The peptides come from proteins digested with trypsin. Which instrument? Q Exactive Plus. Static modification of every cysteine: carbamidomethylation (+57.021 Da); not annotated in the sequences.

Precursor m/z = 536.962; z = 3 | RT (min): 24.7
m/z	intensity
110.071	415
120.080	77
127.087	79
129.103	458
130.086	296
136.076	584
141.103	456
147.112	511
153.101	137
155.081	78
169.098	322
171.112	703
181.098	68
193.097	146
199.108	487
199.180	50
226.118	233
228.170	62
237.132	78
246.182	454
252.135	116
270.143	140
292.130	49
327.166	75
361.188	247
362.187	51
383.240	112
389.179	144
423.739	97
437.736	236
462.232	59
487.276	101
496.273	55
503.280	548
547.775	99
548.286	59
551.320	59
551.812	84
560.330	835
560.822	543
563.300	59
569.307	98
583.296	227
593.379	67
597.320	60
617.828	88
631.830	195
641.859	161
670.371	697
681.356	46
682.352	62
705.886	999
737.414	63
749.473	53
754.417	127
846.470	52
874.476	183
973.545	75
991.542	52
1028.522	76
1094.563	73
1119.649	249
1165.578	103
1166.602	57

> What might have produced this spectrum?
TPAGYPCIRPIHVK
P(correct): 99%
Lower-ranked matches: none found

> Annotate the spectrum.
- y1, 147.112
- y2, 246.182
- y3, 383.240
- y5, 593.379
- y6, 749.473
- y9, 1119.649
- y9++, 560.330
- y10++, 641.859
- y11++, 670.371
- y12++, 705.886
- y13++, 754.417
- y13+++, 503.280
- b2, 199.108
- b3, 270.143
- b4, 327.166
- b12++, 682.352
- y1-H2O, 129.103
- y1-NH3, 130.086
- y2-H2O, 228.170
- y9-NH3++, 551.812
- b2-H2O, 181.098
- b3-H2O, 252.135
- a2, 171.112
- int(PA-CO), 141.103
- int(PA), 169.098
- int(PAG), 226.118
- int(AGY), 292.130
- int(PCIRPI), 737.414
- Imm-H, 110.071
- Imm-Y, 136.076